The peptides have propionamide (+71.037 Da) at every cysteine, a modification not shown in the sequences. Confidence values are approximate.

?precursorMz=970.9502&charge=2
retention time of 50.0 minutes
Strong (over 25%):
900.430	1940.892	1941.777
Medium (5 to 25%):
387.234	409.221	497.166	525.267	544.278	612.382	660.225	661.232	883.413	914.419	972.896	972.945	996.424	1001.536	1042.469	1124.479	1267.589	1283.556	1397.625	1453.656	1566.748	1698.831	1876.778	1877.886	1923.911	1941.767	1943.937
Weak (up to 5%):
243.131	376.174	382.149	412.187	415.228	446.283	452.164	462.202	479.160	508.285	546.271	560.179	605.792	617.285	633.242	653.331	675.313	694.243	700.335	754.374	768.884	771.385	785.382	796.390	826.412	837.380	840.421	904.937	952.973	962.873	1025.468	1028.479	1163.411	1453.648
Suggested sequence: APVFEPGGSM(ox)QQGMYTPK 0.35; else APVFEPGGSMQQGM(ox)YTPK 0.25
The doubt is over which residue is modified.
Measured neutral mass: 1939.886 Da
Labelled peaks, assuming the first:
415.228,b_4
508.285,y_4
544.278,b_5
837.380,y_15^2
1283.556,y_12-NH3
1397.625,y_13
1940.892,parent

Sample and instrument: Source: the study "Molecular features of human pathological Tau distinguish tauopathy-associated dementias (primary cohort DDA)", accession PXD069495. The analysed material came from Homo sapiens. The sample: material: cerebral cortex; clinical group: chronic traumatic encephalopathy; extract: sarkosyl-insoluble fraction. Proteins were digested with trypsin. Data were collected on timsTOF Pro.